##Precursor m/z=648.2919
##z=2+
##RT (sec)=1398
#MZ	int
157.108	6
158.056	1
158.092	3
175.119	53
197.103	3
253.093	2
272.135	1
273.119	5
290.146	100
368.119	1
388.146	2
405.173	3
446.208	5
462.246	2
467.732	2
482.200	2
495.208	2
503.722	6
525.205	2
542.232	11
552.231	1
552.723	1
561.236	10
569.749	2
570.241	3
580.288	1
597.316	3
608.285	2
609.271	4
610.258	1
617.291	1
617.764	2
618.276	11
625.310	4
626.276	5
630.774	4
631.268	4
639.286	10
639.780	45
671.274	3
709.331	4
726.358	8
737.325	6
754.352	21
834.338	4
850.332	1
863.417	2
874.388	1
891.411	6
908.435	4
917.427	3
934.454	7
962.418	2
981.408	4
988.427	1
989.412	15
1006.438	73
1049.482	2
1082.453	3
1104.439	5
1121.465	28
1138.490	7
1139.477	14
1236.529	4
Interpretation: RGTFYEHDDR 99%
Mods: none
Elemental formula: C55H78N18O19
Share of listed intensity explained: 87%
Measured neutral mass: 1294.569 Da
Peak labels:
157.108	y1-H2O
158.092	y1-NH3
175.119	y1
197.103	b2-NH3
253.093	internal HD
272.135	y2-H2O
273.119	y2-NH3
290.146	y2
368.119	internal HDD
388.146	y3-NH3
405.173	y3
446.208	b7(2+)
462.246	b4
482.200	y7-H2O(2+)
495.208	b8-NH3(2+)
503.722	b8(2+)
525.205	y4-NH3
542.232	y4
552.231	b9-H2O(2+)
552.723	b9-NH3(2+)
561.236	b9(2+)
570.241	y9(2+)
597.316	a5
608.285	b5-NH3
625.310	b5
639.286	precursor-H2O(2+)
639.780	precursor-NH3(2+)
671.274	y5
726.358	a6
737.325	b6-NH3
754.352	b6
834.338	y6
863.417	a7
874.388	b7-NH3
891.411	b7
981.408	y7
988.427	b8-H2O
989.412	b8-NH3
1006.438	b8
1082.453	y8
1104.439	b9-NH3
1121.465	b9
1139.477	y9

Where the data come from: The proteins were cleaved with trypsin. Acquired on Orbitrap Fusion.